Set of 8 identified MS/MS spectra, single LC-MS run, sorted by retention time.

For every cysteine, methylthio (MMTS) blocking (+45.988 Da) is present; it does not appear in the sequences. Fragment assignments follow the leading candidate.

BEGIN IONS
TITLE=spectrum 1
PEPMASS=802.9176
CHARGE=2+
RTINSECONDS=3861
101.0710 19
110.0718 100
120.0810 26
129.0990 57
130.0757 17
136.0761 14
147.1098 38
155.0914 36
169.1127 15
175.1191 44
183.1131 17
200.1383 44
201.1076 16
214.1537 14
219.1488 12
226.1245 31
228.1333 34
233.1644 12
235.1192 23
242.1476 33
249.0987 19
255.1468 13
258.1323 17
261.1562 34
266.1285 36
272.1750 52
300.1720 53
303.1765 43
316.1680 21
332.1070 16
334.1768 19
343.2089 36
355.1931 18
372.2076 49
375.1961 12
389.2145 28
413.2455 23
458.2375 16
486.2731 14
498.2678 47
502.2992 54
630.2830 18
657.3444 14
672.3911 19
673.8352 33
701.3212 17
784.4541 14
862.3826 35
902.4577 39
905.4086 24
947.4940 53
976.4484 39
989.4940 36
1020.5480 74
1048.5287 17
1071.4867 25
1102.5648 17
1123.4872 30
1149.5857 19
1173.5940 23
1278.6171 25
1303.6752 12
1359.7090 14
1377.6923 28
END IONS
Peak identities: 101.0710 = a1; 175.1191 = y1; 200.1383 = a2; 228.1333 = b2; 498.2678 = y4; 1020.5480 = y9; 1149.5857 = y10; 1278.6171 = y11; 1359.7090 = y12-H2O; 1377.6923 = y12
Candidate: QVVEEPSPQLPPER (0.90)
Formula: C70H113N19O24
Neutral mass: 1603.821 Da
Stretches of unproven order: Q1-V2, P6-L10, P11-E13

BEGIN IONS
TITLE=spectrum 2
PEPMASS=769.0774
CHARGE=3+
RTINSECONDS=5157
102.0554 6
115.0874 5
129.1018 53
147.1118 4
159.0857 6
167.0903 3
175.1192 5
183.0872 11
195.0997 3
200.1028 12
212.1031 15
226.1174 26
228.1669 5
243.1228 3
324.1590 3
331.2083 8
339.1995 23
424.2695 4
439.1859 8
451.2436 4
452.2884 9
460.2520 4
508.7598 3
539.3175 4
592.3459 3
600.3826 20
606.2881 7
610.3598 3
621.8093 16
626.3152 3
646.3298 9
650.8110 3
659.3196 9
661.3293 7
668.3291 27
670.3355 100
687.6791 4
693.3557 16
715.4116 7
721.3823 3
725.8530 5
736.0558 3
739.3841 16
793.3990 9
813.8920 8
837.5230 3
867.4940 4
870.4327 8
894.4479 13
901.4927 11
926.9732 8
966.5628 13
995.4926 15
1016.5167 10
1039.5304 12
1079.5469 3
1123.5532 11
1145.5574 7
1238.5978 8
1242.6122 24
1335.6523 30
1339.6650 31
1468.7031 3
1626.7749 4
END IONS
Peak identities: 102.0554 = Imm-E; 129.1018 = y1-H2O; 147.1118 = y1; 226.1174 = internal-PQ; 439.1859 = internal-PPED; 451.2436 = y7(2+); 452.2884 = internal-PQLL; 508.7598 = y8(2+); 539.3175 = internal-PQLLS; 600.3826 = y5; 610.3598 = internal-PQLLSA; 621.8093 = y10(2+); 661.3293 = y11-H2O(2+); 670.3355 = y11(2+); 693.3557 = y18(3+); 715.4116 = y6; 725.8530 = y12-H2O(2+); 736.0558 = y19(3+); 813.8920 = y14(2+); 837.5230 = b8; 870.4327 = y15(2+); 901.4927 = y7; 926.9732 = y16(2+); 966.5628 = b9; 1016.5167 = y8; 1039.5304 = y18(2+); 1145.5574 = y9; 1242.6122 = y10; 1339.6650 = y11; 1468.7031 = y12; 1626.7749 = y14
Candidate: VKPQLLSAEPPEDWDTRPVK (0.99)
Formula: C104H165N27O32
Neutral mass: 2304.210 Da
Stretches of unproven order: P3-Q4, S7-A8, T16-V19

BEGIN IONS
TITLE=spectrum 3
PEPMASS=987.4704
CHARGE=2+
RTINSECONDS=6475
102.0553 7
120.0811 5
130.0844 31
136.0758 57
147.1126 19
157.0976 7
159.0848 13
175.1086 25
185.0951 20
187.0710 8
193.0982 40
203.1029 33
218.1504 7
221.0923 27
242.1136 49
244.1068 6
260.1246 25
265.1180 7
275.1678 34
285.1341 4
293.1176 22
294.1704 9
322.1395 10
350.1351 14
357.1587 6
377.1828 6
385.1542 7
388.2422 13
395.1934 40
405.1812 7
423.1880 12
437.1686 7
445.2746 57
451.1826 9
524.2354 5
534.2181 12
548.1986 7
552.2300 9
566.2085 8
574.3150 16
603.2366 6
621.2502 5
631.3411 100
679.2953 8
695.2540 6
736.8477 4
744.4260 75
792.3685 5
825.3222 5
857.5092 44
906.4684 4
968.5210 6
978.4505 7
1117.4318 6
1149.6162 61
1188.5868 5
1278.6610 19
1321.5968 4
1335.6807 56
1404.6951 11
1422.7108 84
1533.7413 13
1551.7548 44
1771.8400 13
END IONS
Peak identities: 102.0553 = Imm-E; 130.0844 = y1-NH3; 136.0758 = Imm-Y; 147.1126 = y1; 175.1086 = a2; 185.0951 = b2-H2O; 187.0710 = internal-GE; 193.0982 = internal-GY-CO; 203.1029 = b2; 218.1504 = y2; 221.0923 = internal-GY; 242.1136 = b3-H2O; 260.1246 = b3; 322.1395 = internal-TGY; 350.1351 = internal-GYE; 395.1934 = a4; 405.1812 = b4-H2O; 423.1880 = b4; 437.1686 = internal-GYES; 445.2746 = y5; 451.1826 = internal-TGYE; 524.2354 = a5; 534.2181 = b5-H2O; 552.2300 = b5; 574.3150 = y6; 621.2502 = b6-H2O; 631.3411 = y7; 744.4260 = y8; 825.3222 = b8; 857.5092 = y9; 1117.4318 = b10; 1149.6162 = y11; 1278.6610 = y12; 1335.6807 = y13; 1404.6951 = y14-H2O; 1422.7108 = y14; 1533.7413 = y15-H2O; 1551.7548 = y15; 1771.8400 = y17
Candidate: TTGYESGEYEILGEGLGAK (0.99)
Formula: C86H132N20O33
Neutral mass: 1972.926 Da
Stretches of unproven order: Y9-E10, G15-G17

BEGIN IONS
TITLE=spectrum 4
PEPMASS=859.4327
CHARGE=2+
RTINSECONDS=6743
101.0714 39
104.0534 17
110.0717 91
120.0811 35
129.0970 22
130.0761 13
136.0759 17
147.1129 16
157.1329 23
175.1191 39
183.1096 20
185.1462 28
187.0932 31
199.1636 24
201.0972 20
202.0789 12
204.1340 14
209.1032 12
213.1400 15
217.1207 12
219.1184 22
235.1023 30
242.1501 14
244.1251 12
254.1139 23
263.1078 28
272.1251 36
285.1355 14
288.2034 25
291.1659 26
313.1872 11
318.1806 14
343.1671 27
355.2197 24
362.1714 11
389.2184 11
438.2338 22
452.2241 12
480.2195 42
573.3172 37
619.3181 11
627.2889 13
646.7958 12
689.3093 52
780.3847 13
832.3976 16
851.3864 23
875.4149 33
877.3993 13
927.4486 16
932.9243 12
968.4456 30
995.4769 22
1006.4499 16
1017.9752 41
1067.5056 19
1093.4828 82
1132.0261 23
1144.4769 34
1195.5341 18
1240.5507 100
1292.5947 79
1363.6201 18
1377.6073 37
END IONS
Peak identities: 101.0714 = Imm-Q; 104.0534 = Imm-M; 120.0811 = Imm-F; 175.1191 = y1; 288.2034 = y2; 573.3172 = y5; 646.7958 = y12(2+); 832.3976 = y8; 1195.5341 = y11; 1292.5947 = y12; 1363.6201 = y13
Candidate: LLQAPFTDSGDGPMLR (0.90)
Formula: C75H120N20O24S
Neutral mass: 1716.851 Da
Stretches of unproven order: L1-Q3, F6-D8, S9-D11, G12-M14

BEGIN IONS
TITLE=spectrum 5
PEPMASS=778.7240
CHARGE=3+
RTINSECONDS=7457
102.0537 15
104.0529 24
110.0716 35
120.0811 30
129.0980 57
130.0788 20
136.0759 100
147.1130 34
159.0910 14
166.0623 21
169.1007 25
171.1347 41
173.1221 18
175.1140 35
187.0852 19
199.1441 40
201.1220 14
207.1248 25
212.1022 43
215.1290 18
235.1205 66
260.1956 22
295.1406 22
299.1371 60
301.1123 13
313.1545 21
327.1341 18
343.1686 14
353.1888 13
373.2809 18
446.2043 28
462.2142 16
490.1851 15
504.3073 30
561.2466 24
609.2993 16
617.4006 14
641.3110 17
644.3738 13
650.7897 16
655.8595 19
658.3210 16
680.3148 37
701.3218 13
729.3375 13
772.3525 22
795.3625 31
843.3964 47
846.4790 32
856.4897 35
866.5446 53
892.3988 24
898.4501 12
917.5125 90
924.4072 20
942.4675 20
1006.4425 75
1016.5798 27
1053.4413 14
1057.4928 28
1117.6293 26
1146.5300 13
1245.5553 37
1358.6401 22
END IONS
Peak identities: 104.0529 = Imm-M; 110.0716 = Imm-H; 136.0759 = Imm-Y; 147.1130 = y1; 260.1956 = y2; 299.1371 = a2; 301.1123 = internal-AND; 327.1341 = b2; 373.2809 = y3; 446.2043 = internal-PAYN; 561.2466 = b4; 617.4006 = y5; 650.7897 = b11-H2O(2+); 655.8595 = y12-H2O(2+); 680.3148 = internal-PHPAYN; 729.3375 = b6; 846.4790 = y7; 892.3988 = b7; 917.5125 = y8; 1006.4425 = b8; 1016.5798 = y9; 1117.6293 = y10
Candidate: YYPHPAYNPNTVANDIMLLK (0.99)
Formula: C108H160N26O30S
Neutral mass: 2333.150 Da
Stretches of unproven order: P3-H4, P5-A6, P9-N10, N14-D15, I16-M17

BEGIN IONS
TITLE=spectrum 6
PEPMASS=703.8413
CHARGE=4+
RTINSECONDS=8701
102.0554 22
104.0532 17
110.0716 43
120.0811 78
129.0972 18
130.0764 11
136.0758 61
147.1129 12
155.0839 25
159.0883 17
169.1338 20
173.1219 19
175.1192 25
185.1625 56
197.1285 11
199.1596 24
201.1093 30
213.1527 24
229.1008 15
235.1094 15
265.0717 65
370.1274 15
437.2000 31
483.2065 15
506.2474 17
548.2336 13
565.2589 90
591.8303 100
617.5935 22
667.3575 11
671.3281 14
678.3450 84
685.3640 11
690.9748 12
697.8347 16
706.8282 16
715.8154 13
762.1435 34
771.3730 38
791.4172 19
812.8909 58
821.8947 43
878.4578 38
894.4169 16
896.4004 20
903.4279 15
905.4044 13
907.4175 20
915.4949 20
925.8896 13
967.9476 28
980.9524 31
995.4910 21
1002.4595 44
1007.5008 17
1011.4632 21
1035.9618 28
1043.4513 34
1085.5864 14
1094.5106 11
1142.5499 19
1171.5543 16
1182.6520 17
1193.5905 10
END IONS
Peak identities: 102.0554 = Imm-E; 110.0716 = Imm-H; 120.0811 = Imm-F; 136.0758 = Imm-Y; 175.1192 = y1; 185.1625 = a2; 235.1094 = internal-SF; 437.2000 = y3; 548.2336 = y4-NH3; 565.2589 = y4; 667.3575 = b6-H2O; 671.3281 = b12(2+); 678.3450 = y5; 685.3640 = b6; 771.3730 = b14(2+); 812.8909 = b15-H2O(2+); 821.8947 = b15(2+); 878.4578 = y7; 894.4169 = b16-H2O(2+); 903.4279 = b16(2+); 967.9476 = b17(2+); 1002.4595 = b18-H2O(2+); 1007.5008 = y8; 1011.4632 = b18(2+)
Candidate: VLSFTHPTSFHSAETYESLLQCLR (0.90)
Formula: C125H190N32O38S2
Neutral mass: 2811.336 Da
Stretches of unproven order: V1-H6, P7-S12, A13-E14, C22-L23

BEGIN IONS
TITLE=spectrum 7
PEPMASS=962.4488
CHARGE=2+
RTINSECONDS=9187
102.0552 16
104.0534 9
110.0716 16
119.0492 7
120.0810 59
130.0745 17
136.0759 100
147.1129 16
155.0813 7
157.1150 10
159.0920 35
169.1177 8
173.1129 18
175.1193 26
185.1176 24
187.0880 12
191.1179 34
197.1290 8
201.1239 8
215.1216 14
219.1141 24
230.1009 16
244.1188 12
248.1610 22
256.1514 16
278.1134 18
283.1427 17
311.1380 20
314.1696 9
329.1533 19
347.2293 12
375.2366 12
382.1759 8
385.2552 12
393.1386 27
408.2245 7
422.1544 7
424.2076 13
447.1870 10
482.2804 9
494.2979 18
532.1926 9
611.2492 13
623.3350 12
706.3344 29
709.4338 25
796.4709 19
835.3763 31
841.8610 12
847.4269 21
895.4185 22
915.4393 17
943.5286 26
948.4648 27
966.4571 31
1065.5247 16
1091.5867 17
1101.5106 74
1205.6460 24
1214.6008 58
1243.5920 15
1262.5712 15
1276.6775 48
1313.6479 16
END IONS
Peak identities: 102.0552 = Imm-E; 120.0810 = Imm-F; 136.0759 = Imm-Y; 147.1129 = y1; 191.1179 = a2; 219.1141 = b2; 248.1610 = y2; 347.2293 = y3; 382.1759 = b3; 393.1386 = internal-YND; 422.1544 = internal-EYE; 494.2979 = y4; 611.2492 = b5; 623.3350 = y5; 706.3344 = y12-NH3(2+); 915.4393 = y7; 1101.5106 = y9; 1214.6008 = y10; 1313.6479 = y11
Candidate: AFYNDVLGEYEEFVTK (0.90)
Formula: C90H126N18O29
Neutral mass: 1922.883 Da
Stretches of unproven order: A1-F2, N4-D5, G8-E9, Y10-E11

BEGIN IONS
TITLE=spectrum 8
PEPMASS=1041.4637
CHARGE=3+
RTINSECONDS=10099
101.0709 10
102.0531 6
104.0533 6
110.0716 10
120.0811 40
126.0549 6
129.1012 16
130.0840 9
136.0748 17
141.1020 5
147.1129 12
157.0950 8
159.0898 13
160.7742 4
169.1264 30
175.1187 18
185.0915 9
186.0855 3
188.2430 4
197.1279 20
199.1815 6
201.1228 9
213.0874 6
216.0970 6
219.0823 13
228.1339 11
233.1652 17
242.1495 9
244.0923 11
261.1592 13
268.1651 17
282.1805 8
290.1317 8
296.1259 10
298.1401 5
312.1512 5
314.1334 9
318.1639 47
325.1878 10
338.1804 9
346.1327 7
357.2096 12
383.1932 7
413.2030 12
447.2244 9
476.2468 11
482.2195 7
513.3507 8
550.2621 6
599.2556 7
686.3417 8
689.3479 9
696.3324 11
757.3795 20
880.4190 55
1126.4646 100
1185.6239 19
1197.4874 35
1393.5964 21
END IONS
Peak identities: 101.0709 = Imm-Q; 104.0533 = Imm-M; 120.0811 = Imm-F; 129.1012 = y1-H2O; 130.0840 = y1-NH3; 136.0748 = Imm-Y; 147.1129 = y1; 185.0915 = internal-PS; 197.1279 = internal-PV; 201.1228 = internal-TV; 213.0874 = internal-PD; 216.0970 = internal-NT; 233.1652 = a2; 242.1495 = internal-LQ; 244.0923 = internal-QD; 261.1592 = b2; 268.1651 = internal-PVA; 296.1259 = internal-PDT-H2O; 314.1334 = internal-PDT; 383.1932 = internal-DPVA; 413.2030 = internal-PDTV; 476.2468 = y4; 599.2556 = y11(2+); 689.3479 = internal-PDTVLY; 696.3324 = y6; 880.4190 = y8; 1126.4646 = y10
Candidate: FIGMPDTVLYCSLQDPVAPCPSGYNTNK (0.90)
Formula: C136H208N32O42S5
Neutral mass: 3121.369 Da
Stretches of unproven order: F1-I2, G3-V17, P19-C20, P21-S22, G23-Y24, N25-N27

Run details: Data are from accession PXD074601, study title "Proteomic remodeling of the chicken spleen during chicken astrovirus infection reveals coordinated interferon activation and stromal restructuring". Sample species: Gallus gallus. Sample conditions: strain: specific-pathogen-free White Leghorn; material: spleen; time: 4 days post-infection. Digested with trypsin. Instrument: Q Exactive.